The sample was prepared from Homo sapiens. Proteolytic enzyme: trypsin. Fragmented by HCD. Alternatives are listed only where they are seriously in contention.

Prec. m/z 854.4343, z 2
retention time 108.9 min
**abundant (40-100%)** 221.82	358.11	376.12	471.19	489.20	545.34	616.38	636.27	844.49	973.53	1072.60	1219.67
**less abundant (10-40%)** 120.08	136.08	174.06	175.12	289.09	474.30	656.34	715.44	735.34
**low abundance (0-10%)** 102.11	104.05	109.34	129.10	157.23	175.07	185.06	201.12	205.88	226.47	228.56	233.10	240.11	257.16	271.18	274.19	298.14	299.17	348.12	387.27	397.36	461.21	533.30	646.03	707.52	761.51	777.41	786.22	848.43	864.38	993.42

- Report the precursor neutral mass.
  Mass (neutral) 1706.854 Da, computed as (m/z − 1.00728) × 2.

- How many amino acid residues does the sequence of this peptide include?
  Residue count: 15.

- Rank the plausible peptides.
  (+42.01)-MDSLFVEEVAASLVR
Probability: 99%
Lower-ranked matches: none found

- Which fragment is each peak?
  - y1, 175.12
- y2, 274.19
- y3, 387.27
- y4, 474.30
- y5, 545.34
- y6, 616.38
- y7, 715.44
- y8, 844.49
- y9, 973.53
- y10, 1072.60
- y11, 1219.67
- b1, 174.06
- b2, 289.09
- b3, 376.12
- b4, 489.20
- b5, 636.27
- b6, 735.34
- b7, 864.38
- b8, 993.42
- y2-NH3, 257.16
- b3-H2O, 358.11
- b4-H2O, 471.19
- a3, 348.12
- a4, 461.21
- internal SL, 201.12
- immonium M, 104.05
- immonium F, 120.08

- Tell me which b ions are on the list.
  b1, b2, b3, b4, b5, b6, b7 and b8.